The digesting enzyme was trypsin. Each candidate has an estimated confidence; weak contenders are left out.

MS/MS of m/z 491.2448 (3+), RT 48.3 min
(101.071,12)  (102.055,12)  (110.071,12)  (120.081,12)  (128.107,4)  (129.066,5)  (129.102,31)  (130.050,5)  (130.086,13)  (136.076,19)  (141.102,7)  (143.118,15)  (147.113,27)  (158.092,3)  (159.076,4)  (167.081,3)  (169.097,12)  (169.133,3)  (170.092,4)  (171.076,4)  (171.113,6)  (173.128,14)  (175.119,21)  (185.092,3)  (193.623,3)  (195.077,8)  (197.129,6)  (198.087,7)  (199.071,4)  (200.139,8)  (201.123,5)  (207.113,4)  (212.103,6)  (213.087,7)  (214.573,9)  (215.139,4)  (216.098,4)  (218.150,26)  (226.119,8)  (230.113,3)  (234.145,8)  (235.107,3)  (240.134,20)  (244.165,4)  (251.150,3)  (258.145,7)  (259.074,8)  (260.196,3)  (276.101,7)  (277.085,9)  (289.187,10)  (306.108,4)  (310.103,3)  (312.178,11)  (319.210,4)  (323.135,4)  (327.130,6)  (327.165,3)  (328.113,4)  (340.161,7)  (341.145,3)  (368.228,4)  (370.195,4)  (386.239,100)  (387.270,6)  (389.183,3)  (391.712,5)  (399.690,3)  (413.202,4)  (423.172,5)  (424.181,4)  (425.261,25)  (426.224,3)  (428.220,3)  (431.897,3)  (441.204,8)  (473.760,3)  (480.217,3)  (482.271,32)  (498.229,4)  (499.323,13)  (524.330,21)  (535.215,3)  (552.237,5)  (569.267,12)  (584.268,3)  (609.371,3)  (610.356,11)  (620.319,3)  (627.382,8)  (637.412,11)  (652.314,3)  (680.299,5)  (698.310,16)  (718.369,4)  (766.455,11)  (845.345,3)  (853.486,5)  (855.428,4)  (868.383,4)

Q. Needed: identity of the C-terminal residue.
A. Lysine, K.

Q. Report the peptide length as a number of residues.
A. A total of 14 residues.

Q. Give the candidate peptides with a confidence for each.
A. NPQTGAEM[+15.9949]QIPAAK 99%

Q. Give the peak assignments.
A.
147.113 y1
218.150 y2
289.187 y3
386.239 y4
193.623 y4^2
499.323 y5
627.382 y6
212.103 b2
340.161 b3
441.204 b4
498.229 b5
569.267 b6
698.310 b7
845.345 b8
129.102 y1-H2O
130.086 y1-NH3
200.139 y2-H2O
201.123 y2-NH3
368.228 y4-H2O
610.356 y6-NH3
195.077 b2-NH3
323.135 b3-NH3
424.181 b4-NH3
480.217 b5-H2O
552.237 b6-NH3
680.299 b7-H2O
230.113 internal-TGA
240.134 internal-PAA
327.165 internal-PQT
389.183 internal-M[+15.9949]QI
584.268 internal-PQTGAE
101.071 imm. Q
102.055 imm. E

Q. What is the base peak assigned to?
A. The peak at m/z 386.239 is y4: the last 4 residues (PAAK), charge 1+.

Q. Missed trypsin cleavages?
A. Zero missed sites.

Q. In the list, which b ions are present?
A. b2, b3, b4, b5, b6, b7 and b8.

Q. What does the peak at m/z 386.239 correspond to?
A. The peak at m/z 386.239 is the ion y4, which here means the last 4 residues (PAAK), charge 1+.